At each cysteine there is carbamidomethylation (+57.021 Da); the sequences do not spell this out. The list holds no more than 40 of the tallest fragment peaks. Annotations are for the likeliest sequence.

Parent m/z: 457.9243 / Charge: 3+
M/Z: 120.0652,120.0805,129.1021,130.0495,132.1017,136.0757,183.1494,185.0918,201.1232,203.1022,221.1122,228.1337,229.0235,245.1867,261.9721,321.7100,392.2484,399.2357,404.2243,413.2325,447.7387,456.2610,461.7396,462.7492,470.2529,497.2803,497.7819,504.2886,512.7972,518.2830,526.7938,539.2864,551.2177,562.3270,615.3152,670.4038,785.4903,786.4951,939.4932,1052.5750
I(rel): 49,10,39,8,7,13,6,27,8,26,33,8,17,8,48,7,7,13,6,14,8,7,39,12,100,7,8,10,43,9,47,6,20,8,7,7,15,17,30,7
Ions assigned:
y1 +T: 120.0652
y2 +T: 221.1122
b5: 615.3152
b7(2+) +PI: 413.2325
b8 +N: 939.4932
b8(2+): 470.2529
b9 +I: 1052.5750
b9(2+): 526.7938
y2-18: 203.1022
b7-18(2+): 404.2243
b8-17(2+): 461.7396
b9-17(2+): 518.2830
internal-SP: 185.0918
internal-VT: 201.1232
internal-IN: 228.1337
Match: KDRQSPINIVTT
Chance of being right: 0.99
Mods: none; Elemental formula: C58H102N18O20; Precursor error: -0.5 ppm; Matched intensity: 54%; Backbone bonds with an ion: 6 of 11; From protein: Carbonic anhydrase 4 (CA4, P22748); Location: 48-59; Protein's organism: Homo sapiens; Precursor neutral mass: 1370.751 Da; Order taken from the database: K1-S5, P6-I7

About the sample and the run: The analysed material came from Homo sapiens. Experimental condition: material: frontal cortex; clinical group: Alzheimer's disease. The proteins had been digested by Lys-N. Which instrument and fragmentation? Orbitrap Eclipse and HCD.